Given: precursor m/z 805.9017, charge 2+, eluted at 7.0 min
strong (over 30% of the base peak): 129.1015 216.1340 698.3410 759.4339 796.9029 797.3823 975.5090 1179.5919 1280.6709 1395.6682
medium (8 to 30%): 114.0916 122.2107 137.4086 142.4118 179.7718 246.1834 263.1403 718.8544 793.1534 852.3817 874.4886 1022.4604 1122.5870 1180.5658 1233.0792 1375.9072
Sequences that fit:
1. SKDTGFTDQAKGEVK, 0.99
Calculated mass: 1609.7948 Da; Mass error: -3.7 ppm; Explained intensity: 68%; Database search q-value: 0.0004; Protein's organism: Eubacterium maltosivorans; Neutral mass: 1609.789 Da
Interpreted peaks: y2 +VK (246.18) | y7 (759.43) | y9 +TD (975.51) | y10 +F (1122.59) | y11 +G (1179.59) | y12 +T (1280.67) | y13 +D (1395.67) | y13++ (698.34) | b2 +SK (216.13) | b8 (852.38) | y1-H2O (129.10) | prec-H2O++ (796.90) | prec-NH3++ (797.38)

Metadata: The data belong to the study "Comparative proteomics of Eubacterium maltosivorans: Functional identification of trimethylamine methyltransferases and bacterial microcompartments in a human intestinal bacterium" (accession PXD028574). Sample species: Eubacterium maltosivorans. Sample details: material: cells; medium: basal medium with 2.5 g/L peptone and 2.5 g/L yeast extract; treatment: betaine; dose: 20 mM; time: late exponential phase. The protease here was trypsin. Fragmentation by HCD; spectra measured on Orbitrap Exploris 480.